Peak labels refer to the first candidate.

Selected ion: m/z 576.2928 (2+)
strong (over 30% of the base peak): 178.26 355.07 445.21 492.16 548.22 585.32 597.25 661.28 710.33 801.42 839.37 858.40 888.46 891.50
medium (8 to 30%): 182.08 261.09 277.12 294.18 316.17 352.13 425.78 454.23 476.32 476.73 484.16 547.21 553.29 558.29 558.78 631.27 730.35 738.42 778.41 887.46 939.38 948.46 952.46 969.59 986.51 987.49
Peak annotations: 891.50 -> y8 | 858.40 -> b8 | 261.09 -> b2 | 778.41 -> y7 | 730.35 -> b7 | 631.27 -> b6 | 294.18 -> y2 | 986.51 -> b9
Suggested sequence: MELDAAVQKF, probability 99%
Modifications: none
Calculated mass: 1150.5692 Da
Error: +1.6 ppm
Intensity explained: 18%
Bonds covered: 6 of 9
Protein's organism: Homo sapiens
Precursor neutral mass: 1150.571 Da
Residues the ladder does not order: M1-E2, D4-A6

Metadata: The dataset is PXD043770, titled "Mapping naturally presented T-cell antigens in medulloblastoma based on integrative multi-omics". Source species: Homo sapiens. Immunopeptidomics atlas of medulloblastoma: HLA class I and class II peptides were immunoprecipitated from tumors of patients and sequenced by LC-MS/MS to find tumor-associated antigens, compared against a benign immunopeptidome database and integrated with transcriptomic and epigenetic data. Each tumor gives HLA class I and, for some, class II eluates, often with repeated injections. Sample conditions: material: brain tumor tissue; clinical group: medulloblastoma; extract: HLA class I immunoprecipitation (W6/32). The peptides under study were measured in the absence of a protease digestion step. The spectra come from Orbitrap Fusion Lumos, and fragmentation was by CID.